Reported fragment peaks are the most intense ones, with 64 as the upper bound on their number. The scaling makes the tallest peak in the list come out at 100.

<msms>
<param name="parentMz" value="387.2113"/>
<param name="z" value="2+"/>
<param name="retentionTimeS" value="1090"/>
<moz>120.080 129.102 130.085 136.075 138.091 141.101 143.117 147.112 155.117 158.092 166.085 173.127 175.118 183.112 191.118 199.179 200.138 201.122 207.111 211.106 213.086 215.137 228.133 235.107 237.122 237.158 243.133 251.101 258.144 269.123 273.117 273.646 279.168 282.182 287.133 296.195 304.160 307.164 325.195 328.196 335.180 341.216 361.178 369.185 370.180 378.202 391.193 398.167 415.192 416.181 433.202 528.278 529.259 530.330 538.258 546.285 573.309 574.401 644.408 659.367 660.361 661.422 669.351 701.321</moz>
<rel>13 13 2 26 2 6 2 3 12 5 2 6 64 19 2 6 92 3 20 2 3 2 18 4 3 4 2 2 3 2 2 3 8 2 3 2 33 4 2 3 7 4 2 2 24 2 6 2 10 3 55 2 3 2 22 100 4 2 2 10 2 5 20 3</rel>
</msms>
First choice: NILDNGK
Conf.: 90%
Chemical formula: C32H56N10O12; Calculated monoisotopic mass: 772.4079 Da; Backbone bonds with an ion: 4 of 6; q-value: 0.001; Precursor neutral mass: 772.408 Da
Peak labels: y1-H2O+ 129.102 | y1-NH3+ 130.085 | y1+ 147.112 | a2+ 200.138 | b2-NH3+ 211.106 | b2+ 228.133 | y5++ 273.646 | b3+ 341.216 | prec-H2O++ 378.202 | y4-H2O+ 415.192 | y4+ 433.202 | y5-H2O+ 528.278 | y5-NH3+ 529.259 | y5+ 546.285 | y6+ 659.367

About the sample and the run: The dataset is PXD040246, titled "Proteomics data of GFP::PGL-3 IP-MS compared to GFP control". The biological material was derived from Caenorhabditis elegans. Experimental condition: material: embryos; treatment: heat stress (26 °C); extract: GFP-Trap immunoprecipitation. Proteins were subjected to digestion with trypsin. The mass spectrometer used was Orbitrap Exploris 480, with HCD as the fragmentation method.